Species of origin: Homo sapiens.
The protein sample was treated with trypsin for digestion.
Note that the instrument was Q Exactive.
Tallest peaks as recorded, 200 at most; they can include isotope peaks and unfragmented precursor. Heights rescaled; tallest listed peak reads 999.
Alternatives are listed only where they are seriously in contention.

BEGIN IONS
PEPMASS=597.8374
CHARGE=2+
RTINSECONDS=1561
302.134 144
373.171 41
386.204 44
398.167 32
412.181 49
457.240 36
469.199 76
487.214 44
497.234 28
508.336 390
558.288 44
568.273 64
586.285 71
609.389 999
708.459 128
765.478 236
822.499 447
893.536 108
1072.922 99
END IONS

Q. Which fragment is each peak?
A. {"508.336": "y2 +GK(+304.21)", "609.389": "y3 +T", "708.459": "y4 +V", "765.478": "y5 +G", "822.499": "y6 +G", "893.536": "y7 +A", "302.134": "b3 +TAE", "373.171": "b4 +A", "487.214": "b6 +GG", "586.285": "b7 +V", "412.181": "b5-H2O", "469.199": "b6-H2O", "568.273": "b7-H2O", "558.288": "a7"}

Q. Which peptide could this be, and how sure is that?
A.
1. TAEAGGVTGK(+304.21)	99%

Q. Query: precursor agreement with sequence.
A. +2.2 ppm, based on a calculated m/z of 597.8361.

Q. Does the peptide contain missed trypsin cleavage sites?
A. Zero.

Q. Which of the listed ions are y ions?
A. y2, y3, y4, y5, y6 and y7.

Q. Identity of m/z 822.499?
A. At m/z 822.499 the ion is y6, which denotes the last 6 residues (GGVTGK), charge 1+.